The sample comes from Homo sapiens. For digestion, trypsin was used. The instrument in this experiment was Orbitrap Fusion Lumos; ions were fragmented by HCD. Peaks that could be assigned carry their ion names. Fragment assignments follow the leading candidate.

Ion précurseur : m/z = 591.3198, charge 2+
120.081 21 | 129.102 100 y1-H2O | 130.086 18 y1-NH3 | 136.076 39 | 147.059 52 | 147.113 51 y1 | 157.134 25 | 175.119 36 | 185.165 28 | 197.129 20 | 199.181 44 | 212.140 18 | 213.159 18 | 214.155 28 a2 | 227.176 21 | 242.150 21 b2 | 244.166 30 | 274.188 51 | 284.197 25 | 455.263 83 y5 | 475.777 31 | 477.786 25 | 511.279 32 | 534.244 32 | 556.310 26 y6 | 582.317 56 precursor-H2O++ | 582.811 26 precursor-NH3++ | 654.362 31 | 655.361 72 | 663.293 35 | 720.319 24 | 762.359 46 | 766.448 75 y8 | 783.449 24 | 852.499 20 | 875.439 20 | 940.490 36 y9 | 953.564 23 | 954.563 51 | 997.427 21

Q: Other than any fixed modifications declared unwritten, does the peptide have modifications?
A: Yes, the following: propionamide on C3.

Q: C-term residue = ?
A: Lysine, i.e. K.

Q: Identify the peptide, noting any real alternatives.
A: QLC(+71.04)PLTPGPGK (confidence 0.90)

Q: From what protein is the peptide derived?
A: Phospholipid transfer protein C2CD2L (C2CD2L, O14523), residues 383 to 393.

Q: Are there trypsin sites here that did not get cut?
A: None.

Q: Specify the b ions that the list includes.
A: b2.